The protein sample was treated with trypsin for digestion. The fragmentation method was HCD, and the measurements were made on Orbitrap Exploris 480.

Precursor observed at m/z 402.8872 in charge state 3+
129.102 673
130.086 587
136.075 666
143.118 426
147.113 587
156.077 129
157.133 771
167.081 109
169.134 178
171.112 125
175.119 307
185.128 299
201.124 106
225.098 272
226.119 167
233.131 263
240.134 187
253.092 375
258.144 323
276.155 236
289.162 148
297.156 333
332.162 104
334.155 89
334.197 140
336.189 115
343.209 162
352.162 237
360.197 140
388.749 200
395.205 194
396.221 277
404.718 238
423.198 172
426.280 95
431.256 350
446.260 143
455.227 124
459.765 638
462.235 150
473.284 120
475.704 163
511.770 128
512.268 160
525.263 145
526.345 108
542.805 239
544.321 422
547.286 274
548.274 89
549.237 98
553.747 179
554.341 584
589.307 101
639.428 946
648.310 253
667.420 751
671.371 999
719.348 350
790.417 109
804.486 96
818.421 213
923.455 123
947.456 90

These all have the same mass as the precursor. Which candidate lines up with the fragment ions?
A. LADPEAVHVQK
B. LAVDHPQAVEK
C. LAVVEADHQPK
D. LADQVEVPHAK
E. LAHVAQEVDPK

Best fit: B
In terms of matched b and y ions, the counts are 4 for A, 11 for B, 6 for C, 4 for D and 4 for E.

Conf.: high
Annotated peaks: 129.102 (y1-H2O) | 130.086 (y1-NH3) | 147.113 (y1) | 157.133 (a2) | 185.128 (b2) | 258.144 (y2-H2O) | 276.155 (y2) | 297.156 (int PQA) | 336.189 (y6++) | 352.162 (int VDH) | 396.221 (int PQAV) | 404.718 (y7++) | 423.198 (int AVDH) | 446.260 (y4) | 462.235 (y8++) | 511.770 (y9++) | 512.268 (y9++ M+1) | 525.263 (int PQAVE) | 547.286 (y10++) | 671.371 (y6) | 790.417 (y7-H2O) | 923.455 (y8)
Further peaks fit a co-eluting peptide: M[Oxidation]IAIGQR (2+, m/z 402.72): 175.119 (y1) | 332.162 (b3) | 360.197 (y3) | 473.284 (y4) | 544.321 (y5)